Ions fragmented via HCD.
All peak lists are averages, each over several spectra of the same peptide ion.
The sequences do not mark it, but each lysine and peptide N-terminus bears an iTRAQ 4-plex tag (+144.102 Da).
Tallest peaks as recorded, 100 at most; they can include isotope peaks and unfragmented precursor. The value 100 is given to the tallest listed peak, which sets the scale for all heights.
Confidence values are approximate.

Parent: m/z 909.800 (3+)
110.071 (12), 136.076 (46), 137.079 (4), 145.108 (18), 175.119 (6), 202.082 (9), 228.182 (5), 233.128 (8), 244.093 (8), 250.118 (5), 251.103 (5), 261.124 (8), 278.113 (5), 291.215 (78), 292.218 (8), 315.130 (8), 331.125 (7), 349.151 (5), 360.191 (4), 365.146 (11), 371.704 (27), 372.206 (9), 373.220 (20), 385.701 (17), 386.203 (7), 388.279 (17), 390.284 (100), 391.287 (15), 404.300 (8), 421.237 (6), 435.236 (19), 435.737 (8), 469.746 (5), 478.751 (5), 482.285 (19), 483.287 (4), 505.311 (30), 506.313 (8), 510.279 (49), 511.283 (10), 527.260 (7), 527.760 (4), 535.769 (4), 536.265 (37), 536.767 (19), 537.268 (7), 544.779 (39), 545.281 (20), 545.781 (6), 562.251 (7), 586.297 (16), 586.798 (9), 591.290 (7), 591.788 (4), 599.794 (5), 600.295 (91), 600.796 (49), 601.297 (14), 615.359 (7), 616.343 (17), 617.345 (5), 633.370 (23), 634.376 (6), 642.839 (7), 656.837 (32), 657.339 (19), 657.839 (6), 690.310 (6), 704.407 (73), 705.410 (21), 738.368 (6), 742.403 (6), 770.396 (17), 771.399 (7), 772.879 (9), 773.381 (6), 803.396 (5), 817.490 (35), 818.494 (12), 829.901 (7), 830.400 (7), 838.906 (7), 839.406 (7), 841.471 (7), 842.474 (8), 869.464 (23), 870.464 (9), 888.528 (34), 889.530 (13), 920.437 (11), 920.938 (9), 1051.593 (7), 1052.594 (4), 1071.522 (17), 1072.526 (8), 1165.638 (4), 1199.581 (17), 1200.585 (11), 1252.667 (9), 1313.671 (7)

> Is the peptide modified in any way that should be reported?
No reportable modification.

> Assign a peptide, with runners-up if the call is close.
IDHPYVSDQLYSNYAIAQDVK (confidence 99%)

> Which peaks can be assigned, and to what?
390.284 y2
600.295 b9(2+)
291.215 y1
704.407 y5
600.796 b9(2+) isotope
510.279 b3
136.076 imm. Y
536.265 b8(2+)
817.490 y6
888.528 y7
656.837 b10(2+)
505.311 y3
633.370 y4
869.464 b6
705.410 y5 isotope
373.220 b2
657.339 b10(2+) isotope
435.236 b6(2+)
482.285 a3
536.767 b8(2+) isotope
145.108 tag ion
770.396 b5
385.701 b5(2+)
616.343 y4-NH3
1071.522 b8
1199.581 b9
391.287 y2 isotope
601.297 b9(2+) 2nd isotope
889.530 y7 isotope
110.071 imm. H
818.494 y6 isotope
365.146 int(YSN)
1200.585 b9 isotope
920.437 b14(2+)
511.283 b3 isotope
202.082 int(SN)
772.879 b12-H2O(2+)
920.938 b14(2+) isotope
1252.667 y10
870.464 b6 isotope
292.218 y1 isotope
1072.526 b8 isotope
435.737 b6(2+) isotope
233.128 int(PY-CO)
244.093 int(DQ)
506.313 y3 isotope
315.130 int(AQD)
261.124 int(PY)
591.290 b9-H2O(2+)
386.203 b5(2+) isotope
1051.593 y8
838.906 b13(2+)
839.406 b13(2+) isotope
829.901 b13-H2O(2+)
771.399 b5 isotope
830.400 b13-H2O(2+) isotope
562.251 int(PYVSD)
527.260 b8-H2O(2+)
841.471 a6
615.359 y4-H2O
331.125 int(SDQ)
537.268 b8(2+) 2nd isotope
690.310 int(PYVSDQ)
738.368 b11(2+)
773.381 b12-H2O(2+) isotope
657.839 b10(2+) 2nd isotope
742.403 a5
634.376 y4 isotope
349.151 int(NYA)
278.113 int(NY)
469.746 b7-H2O(2+)
478.751 b7(2+)
617.345 y4-NH3 isotope
251.103 int(YS)
250.118 int(NY-CO)
1165.638 y9
1052.594 y8 isotope
591.788 b9-H2O(2+) isotope
527.760 b8-H2O(2+) isotope
137.079 imm. Y isotope
483.287 a3 isotope
360.191 int(PYV)

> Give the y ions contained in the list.
y1, y2, y3, y4, y5, y6, y7, y8, y9 and y10.